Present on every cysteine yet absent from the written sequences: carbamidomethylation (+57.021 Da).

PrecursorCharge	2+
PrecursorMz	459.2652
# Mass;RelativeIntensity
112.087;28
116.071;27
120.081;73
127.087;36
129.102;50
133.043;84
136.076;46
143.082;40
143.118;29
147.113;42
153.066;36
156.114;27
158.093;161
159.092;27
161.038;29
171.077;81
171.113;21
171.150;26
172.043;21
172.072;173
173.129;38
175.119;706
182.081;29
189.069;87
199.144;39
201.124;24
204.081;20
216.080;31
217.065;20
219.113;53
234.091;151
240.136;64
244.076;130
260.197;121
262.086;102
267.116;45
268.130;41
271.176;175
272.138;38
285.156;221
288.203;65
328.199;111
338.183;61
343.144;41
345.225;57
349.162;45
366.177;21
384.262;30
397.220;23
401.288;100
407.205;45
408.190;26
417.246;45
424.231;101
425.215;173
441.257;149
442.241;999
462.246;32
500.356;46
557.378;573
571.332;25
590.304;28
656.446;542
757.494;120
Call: CTVGVLLR 99%
Formula: C39H72N12O11S
Monoisotopic mass: 916.5164 Da
Mass error: -0.6 ppm
Backbone bonds with an ion: 7 of 7
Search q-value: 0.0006
Cleavage: one end was not made by the enzyme
Peaks accounted for:
175.119	y1
557.378	y5
656.446	y6
271.176	y2-NH3
158.093	y1-NH3
234.091	a2
244.076	b2-H2O
757.494	y7
262.086	b2
401.288	y3
133.043	a1
288.203	y2
500.356	y4
343.144	b3-H2O
173.129	int TV-CO
384.262	y3-NH3
112.087	imm. R-NH3
201.124	int TV

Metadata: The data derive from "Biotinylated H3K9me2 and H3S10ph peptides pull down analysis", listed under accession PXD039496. Material from Mus musculus was analysed. Conditions of this sample: strain: EGFP-SSC cell line; material: spermatogonial stem cell lysate; treatment: H3S10ph peptide bait; time: 48 h differentiation co-culture; extract: biotin-streptavidin peptide pull-down, on-bead digest. Enzyme: trypsin. Spectra were acquired on Orbitrap Fusion Lumos. Note that fragments of known charge are reported as if singly charged.